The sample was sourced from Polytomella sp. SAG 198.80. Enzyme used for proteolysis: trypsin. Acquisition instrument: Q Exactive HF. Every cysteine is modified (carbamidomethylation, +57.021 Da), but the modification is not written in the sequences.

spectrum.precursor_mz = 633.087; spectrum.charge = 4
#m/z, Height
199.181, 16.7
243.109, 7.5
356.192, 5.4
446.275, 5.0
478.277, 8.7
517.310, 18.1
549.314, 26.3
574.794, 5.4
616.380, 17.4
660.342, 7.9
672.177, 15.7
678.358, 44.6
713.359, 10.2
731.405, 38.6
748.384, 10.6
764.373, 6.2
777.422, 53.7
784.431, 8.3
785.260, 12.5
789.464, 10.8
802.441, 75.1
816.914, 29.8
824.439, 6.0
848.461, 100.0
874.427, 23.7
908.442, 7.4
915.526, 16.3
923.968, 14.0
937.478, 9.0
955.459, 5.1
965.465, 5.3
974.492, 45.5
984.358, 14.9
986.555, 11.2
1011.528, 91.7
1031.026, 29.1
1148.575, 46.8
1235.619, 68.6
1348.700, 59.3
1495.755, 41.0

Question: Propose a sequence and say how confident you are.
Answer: LINQLTVDHFLSHYAVEAGFVR 0.99

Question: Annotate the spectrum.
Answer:
a2	199.181
internal-NQ	243.109
internal-INQ	356.192
y4	478.277
y5	549.314
y10^2	574.794
y6-18	660.342
y6	678.358
y13^2	748.384
y7	777.422
y14^2	816.914
y8	848.461
y15^2	874.427
y16^2	923.968
y17-18^2	965.465
y17^2	974.492
y9	1011.528
y18^2	1031.026
y10	1148.575
y11	1235.619
y12	1348.700
y13	1495.755

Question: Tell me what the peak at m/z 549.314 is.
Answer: m/z 549.314 is identified as y5, representing the last 5 residues (AGFVR), charge 1+.